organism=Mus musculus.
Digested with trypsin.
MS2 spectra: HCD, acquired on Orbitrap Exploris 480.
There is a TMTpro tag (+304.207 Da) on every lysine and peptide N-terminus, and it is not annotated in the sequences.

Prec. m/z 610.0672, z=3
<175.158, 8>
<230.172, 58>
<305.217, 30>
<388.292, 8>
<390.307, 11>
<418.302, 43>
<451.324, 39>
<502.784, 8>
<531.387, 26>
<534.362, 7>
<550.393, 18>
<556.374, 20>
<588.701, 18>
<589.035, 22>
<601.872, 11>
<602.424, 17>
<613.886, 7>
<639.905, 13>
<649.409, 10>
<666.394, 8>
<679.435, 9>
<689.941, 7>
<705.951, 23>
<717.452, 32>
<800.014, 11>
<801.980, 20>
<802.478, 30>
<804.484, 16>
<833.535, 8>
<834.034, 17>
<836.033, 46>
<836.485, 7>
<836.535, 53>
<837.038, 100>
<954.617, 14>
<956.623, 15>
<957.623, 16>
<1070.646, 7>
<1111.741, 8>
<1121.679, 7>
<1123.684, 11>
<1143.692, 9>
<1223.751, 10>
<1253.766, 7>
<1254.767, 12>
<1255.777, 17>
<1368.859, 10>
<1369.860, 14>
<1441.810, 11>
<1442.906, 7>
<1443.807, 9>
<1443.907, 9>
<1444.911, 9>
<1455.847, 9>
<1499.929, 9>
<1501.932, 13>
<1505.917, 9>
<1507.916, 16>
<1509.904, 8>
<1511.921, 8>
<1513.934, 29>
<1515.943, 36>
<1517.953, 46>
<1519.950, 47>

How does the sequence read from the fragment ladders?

Neutral precursor mass: 1827.180 Da, from m/z 610.0672 at charge 3+.

Beginning at water plus a proton (19.018), read the y ions from the C-terminus:
y1 451.324: +432.306 = K(+304.21)
y2 550.393: +99.069 = V
y3 679.435: +129.042 = E
y4 1111.741: +432.306 = K(+304.21)
Final y -> MH+: 716.45 = residues not identified by this step

The b ladder begins at 1.007 (a proton) and is read from the N-terminus:
b1 418.302: +417.295 = L/I with the terminal +304.21
b2 531.387: +113.085 = L/I
b3 602.424: +71.037 = A
b4 717.452: +115.028 = D

Spectrum assigned to ILADKEVK (calc. 1827.165 Da). Note that the steps do not separate L from I.

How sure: secure
Fragment assignments:
- 305.217: whole tag
- 390.307: a1
- 418.302: b1
- 451.324: y1
- 531.387: b2
- 550.393: y2
- 556.374: y4²⁺
- 602.424: b3
- 613.886: y5²⁺
- 639.905: b6²⁺
- 649.409: y6²⁺
- 679.435: y3
- 705.951: y7²⁺
- 717.452: b4
- 1111.741: y4